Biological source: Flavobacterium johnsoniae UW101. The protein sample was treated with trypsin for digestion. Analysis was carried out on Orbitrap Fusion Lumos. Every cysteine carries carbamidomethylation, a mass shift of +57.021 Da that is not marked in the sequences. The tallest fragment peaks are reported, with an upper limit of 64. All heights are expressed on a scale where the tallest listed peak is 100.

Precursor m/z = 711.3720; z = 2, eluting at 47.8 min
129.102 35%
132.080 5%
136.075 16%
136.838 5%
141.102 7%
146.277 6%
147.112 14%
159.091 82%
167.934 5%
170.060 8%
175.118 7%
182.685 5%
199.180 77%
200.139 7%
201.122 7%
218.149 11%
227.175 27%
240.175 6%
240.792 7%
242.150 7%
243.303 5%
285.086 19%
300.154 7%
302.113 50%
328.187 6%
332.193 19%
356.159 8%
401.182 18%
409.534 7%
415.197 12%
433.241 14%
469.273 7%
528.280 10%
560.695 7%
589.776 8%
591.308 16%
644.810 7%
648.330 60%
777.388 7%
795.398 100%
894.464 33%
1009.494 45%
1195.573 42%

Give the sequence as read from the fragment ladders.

The precursor sits at m/z 711.3720 with charge 2+, so the neutral mass is 1420.729 Da.

With water plus a proton (19.018) as the starting point, the y ladder from the C-terminus reads:
y1 147.112: +128.094 = K
y2 218.149: +71.037 = A
y3 332.193: +114.044 = N
y4 433.241: +101.048 = T
y6 591.308: +158.067 = possibly A + S, or G + T (order not shown)
y7 648.330: +57.022 = G
y8 795.398: +147.068 = F
y9 894.464: +99.066 = V
y10 1009.494: +115.030 = D
y11 1195.573: +186.079 = W
From the final y ion to the full peptide (MH+): 226.16 = a mass that would fit L/I + L/I

b series, N-terminal residue first, counted from a proton (1.007):
b2 227.175: +226.168 = a mass that would fit L/I + L/I
b4 528.280: +301.105 = possibly D + W (order not shown)

Result: <gap 226.168>WDVFG<gap 158.067>TNAK, incomplete where a mass is shown.

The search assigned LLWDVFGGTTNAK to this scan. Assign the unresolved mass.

The gap of 226.168 is LL, calculated 226.168.
The gap of 158.067 is GT, calculated 158.069.
Its calculated mass is 1420.735 Da, and the precursor gives 1420.729.

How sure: 0.99
Peaks accounted for:
147.112,y1
218.149,y2
332.193,y3
433.241,y4
591.308,y6
648.330,y7
795.398,y8
894.464,y9
1009.494,y10
1195.573,y11
227.175,b2
528.280,b4
129.102,y1-H2O
200.139,y2-H2O
201.122,y2-NH3
777.388,y8-H2O
589.776,y11-NH3 2+
199.180,a2
302.113,WD internal
401.182,WDV internal
415.197,LWD internal
159.091,Imm-W